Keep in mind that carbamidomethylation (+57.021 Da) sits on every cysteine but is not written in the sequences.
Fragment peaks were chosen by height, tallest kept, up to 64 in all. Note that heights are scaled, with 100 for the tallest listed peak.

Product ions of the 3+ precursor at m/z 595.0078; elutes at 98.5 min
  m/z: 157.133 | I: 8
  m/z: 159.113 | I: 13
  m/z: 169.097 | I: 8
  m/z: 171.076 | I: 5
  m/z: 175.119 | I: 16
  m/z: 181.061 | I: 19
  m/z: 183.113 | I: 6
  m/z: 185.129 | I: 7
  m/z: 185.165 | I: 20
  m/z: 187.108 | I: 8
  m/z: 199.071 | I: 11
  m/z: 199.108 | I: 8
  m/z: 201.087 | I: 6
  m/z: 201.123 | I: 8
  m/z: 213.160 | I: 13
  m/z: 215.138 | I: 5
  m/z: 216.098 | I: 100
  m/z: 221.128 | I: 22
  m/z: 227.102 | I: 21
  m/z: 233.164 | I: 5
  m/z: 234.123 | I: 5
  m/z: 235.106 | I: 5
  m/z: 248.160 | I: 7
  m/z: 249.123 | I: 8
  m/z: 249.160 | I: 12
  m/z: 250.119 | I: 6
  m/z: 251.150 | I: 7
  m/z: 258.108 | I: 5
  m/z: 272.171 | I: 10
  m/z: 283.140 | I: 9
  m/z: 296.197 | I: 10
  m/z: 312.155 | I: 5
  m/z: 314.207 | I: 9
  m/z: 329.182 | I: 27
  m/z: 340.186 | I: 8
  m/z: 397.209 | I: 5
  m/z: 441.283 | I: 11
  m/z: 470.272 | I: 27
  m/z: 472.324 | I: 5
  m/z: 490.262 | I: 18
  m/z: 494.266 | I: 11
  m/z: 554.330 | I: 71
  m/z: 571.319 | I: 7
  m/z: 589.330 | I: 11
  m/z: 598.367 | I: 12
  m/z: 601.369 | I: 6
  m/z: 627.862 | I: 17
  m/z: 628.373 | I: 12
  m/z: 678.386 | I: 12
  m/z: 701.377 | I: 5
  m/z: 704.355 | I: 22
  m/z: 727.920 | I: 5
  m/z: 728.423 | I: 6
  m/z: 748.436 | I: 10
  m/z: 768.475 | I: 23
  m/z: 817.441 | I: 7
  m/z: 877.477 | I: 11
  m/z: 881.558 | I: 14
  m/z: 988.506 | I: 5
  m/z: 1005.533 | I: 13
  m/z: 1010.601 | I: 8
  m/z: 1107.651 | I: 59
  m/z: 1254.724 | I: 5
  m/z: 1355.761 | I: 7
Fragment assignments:
| m/z | ion |
|---|---|
| 175.119 | y(1) +R |
| 272.171 | y(2) +P |
| 470.272 | y(4) +PT |
| 598.367 | y(5) +K |
| 768.475 | y(7) +GL |
| 881.558 | y(8) +L |
| 441.283 | y(8)++ |
| 1010.601 | y(9) +E |
| 1107.651 | y(10) +P |
| 554.330 | y(10)++ |
| 1254.724 | y(11) +F |
| 627.862 | y(11)++ |
| 1355.761 | y(12) +T |
| 678.386 | y(12)++ |
| 727.920 | y(13)++ +V |
| 216.098 | b(2) +SQ |
| 329.182 | b(3) +L |
| 199.071 | b(2)-NH3 |
| 312.155 | b(3)-NH3 |
| 589.330 | precursor-NH3+++ |
| 183.113 | internal VT-H2O |
| 185.165 | internal LV-CO |
| 199.108 | internal PT |
| 201.123 | internal VT |
| 213.160 | internal LV |
| 221.128 | internal TF-CO |
| 227.102 | internal PE |
| 249.123 | internal TF |
| 296.197 | internal LVT-H2O |
| 314.207 | internal LVT |
| 340.186 | internal PEL |
| 397.209 | internal PELG |
| 728.423 | y(13)++ iso1 |
Putative IDs:
* SQLVTFPELGLKPTPR (confidence 99%)
PTMs: none
Calculated mass: 1782.0040 Da
Explained intensity: 69%
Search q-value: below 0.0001
Organism: Ruegeria pomeroyi
Neutral mass: 1782.002 Da

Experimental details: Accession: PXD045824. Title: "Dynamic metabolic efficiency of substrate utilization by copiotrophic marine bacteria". The study's record names Alteromonas macleodii and Ruegeria pomeroyi DSS-3. Protein cleavage by trypsin. Recorded on Orbitrap Fusion.